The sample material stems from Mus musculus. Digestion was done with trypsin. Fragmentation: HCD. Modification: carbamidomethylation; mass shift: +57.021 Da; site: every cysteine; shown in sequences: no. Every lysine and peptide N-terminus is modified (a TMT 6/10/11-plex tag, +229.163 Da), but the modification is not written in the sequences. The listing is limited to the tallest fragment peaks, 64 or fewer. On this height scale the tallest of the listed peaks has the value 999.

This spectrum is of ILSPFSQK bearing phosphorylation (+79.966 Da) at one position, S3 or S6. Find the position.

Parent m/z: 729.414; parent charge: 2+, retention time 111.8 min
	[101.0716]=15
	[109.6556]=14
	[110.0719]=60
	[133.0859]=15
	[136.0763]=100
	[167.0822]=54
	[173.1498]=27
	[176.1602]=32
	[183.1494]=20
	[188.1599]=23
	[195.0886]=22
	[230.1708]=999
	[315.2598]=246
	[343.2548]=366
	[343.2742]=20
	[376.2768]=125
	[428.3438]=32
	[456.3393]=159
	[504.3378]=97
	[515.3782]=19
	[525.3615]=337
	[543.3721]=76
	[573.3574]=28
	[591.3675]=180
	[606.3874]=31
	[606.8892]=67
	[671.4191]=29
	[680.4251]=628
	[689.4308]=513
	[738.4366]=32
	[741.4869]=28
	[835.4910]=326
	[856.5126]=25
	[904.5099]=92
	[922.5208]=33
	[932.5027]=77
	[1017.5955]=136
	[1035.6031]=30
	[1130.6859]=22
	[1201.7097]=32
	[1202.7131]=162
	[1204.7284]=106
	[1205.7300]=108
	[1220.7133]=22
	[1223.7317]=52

The site is S3, and the peptide is written ILS(+79.97)PFSQK. Checked against y3 at 591.3675, y4 at 738.4366 and y5 at 835.4910: S3 fits, no fit for S6.

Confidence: 0.99
What each peak is:
ion	m/z
intact tag	230.1708
precursor-H3PO4 2+	680.4251
b1	343.2548
b3-H3PO4	525.3615
y5	835.4910
a1	315.2598
y3	591.3675
b2	456.3393
y7-H3PO4	1017.5955
y1	376.2768
y2	504.3378
y6-H3PO4	904.5099
y4	738.4366
a2	428.3438
y3-H2O	573.3574
b6-H3PO4	856.5126
imm Q	101.0716